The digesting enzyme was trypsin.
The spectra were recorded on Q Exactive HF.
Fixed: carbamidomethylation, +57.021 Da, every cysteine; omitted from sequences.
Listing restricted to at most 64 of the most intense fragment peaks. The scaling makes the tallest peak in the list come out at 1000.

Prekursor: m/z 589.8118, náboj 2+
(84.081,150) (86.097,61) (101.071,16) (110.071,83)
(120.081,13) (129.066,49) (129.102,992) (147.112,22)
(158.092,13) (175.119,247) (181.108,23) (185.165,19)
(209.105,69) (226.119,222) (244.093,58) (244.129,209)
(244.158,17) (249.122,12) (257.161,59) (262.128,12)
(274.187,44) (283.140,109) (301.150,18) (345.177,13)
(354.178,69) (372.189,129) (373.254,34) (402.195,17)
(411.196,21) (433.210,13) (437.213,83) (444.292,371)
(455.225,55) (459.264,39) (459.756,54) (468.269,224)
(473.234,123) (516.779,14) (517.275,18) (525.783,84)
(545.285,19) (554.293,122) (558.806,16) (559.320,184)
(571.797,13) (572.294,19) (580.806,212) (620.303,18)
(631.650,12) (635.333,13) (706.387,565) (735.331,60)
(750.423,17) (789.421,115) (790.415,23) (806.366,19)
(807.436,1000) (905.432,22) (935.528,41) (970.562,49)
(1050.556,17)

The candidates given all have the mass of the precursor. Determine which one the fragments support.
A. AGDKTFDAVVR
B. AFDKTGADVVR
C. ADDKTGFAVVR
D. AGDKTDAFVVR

A fits best. b and y ions matched to peaks: 20 for A, 8 for B, 8 for C and 16 for D.

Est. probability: 0.99
Peak annotations: y7 807.436, y6 706.387, y4 444.292, y1 175.119, y8++ 468.269, p-H2O++ 580.806, DK internal 244.129, y5 559.320, imm K-NH3 84.081, b4 372.189, b5 473.234, y10++ 554.293, y7-H2O 789.421, y9++ 525.783, b4-H2O 354.178, b7 735.331, y2-NH3 257.161, b3 244.093, b5-H2O 455.225, y8-NH3++ 459.756, b2 129.066, y2 274.187, y8 935.528, y8-H2O++ 459.264, y3 373.254, y7-NH3 790.415, b9 905.432, y10-H2O++ 545.285, b8 806.366, GDK internal 301.150, b6 620.303, GDKT internal 402.195, y9 1050.556, a2 101.071, y9-H2O++ 516.779, DKT internal 345.177, FDAV internal 433.210, imm F 120.081, y1-NH3 158.092, TF internal 249.122